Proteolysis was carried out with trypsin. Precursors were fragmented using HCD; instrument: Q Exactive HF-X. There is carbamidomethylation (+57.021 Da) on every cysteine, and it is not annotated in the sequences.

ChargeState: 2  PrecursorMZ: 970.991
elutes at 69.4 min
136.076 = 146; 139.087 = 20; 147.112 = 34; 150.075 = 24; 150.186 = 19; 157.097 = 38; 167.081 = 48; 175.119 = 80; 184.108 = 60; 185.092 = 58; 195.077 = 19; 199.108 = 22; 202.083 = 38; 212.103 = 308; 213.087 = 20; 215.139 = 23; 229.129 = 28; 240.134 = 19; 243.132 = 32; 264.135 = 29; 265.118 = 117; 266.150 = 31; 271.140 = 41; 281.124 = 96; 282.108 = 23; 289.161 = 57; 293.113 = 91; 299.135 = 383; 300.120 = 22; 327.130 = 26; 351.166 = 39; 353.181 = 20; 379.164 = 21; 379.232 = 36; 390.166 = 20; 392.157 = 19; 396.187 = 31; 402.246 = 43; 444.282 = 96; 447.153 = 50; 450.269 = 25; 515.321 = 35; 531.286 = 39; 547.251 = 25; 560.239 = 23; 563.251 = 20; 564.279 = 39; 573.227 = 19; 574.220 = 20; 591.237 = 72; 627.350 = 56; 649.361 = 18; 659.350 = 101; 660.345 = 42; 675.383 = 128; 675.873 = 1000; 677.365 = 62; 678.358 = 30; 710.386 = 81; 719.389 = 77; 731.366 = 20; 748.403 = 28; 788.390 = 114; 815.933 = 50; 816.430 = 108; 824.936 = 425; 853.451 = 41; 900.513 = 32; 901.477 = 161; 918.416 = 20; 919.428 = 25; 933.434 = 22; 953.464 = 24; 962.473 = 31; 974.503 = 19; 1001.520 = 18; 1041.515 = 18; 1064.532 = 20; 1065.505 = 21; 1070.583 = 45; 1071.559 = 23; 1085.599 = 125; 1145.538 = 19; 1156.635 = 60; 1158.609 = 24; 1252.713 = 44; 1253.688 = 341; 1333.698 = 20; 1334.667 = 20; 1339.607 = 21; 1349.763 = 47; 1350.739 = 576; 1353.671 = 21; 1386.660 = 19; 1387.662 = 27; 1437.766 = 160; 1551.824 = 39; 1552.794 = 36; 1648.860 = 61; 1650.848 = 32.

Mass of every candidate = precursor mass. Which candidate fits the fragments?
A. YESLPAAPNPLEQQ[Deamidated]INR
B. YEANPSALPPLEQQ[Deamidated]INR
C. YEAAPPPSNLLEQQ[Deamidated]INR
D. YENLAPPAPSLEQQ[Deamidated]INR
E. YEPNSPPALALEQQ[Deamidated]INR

Best fit: E
Number of matched b and y ions: 10 for A, 10 for B, 10 for C, 11 for D and 21 for E.

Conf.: fairly confident, 90%
Not ruled out: YEPNSPPALALEQ[Deamidated]QINR (doubtful, 5%)
Ions assigned for the leading candidate:
136.076	Y immonium
157.097	int(SP-CO)
167.081	int(SP-H2O)
175.119	y1
184.108	int(PN-CO)
185.092	int(SP)
202.083	int(NS)
212.103	int(PN)
215.139	int(LE-CO)
243.132	int(LE)
265.118	a2
266.150	int(PPA)
281.124	int(PNS-H2O)
289.161	y2
293.113	b2
299.135	int(PNS)
353.181	int(SPPA)
379.232	int(PPAL)
390.166	b3
396.187	int(PNSP)
402.246	y3
450.269	int(PPALA)
531.286	y4
563.251	a5
564.279	int(PNSPPA)
573.227	b5-H2O
574.220	b5-NH3
591.237	b5
627.350	y11^2
659.350	y5
675.873	y12^2
710.386	y13-H2O^2
719.389	y13^2
788.390	y6
815.933	y15-H2O^2
816.430	y15-NH3^2
824.936	y15^2
901.477	y7
962.473	p-NH3^2
1085.599	y9
1156.635	y10
1253.688	y11
1333.698	y12-NH3
1350.739	y12
1437.766	y13
1551.824	y14
1648.860	y15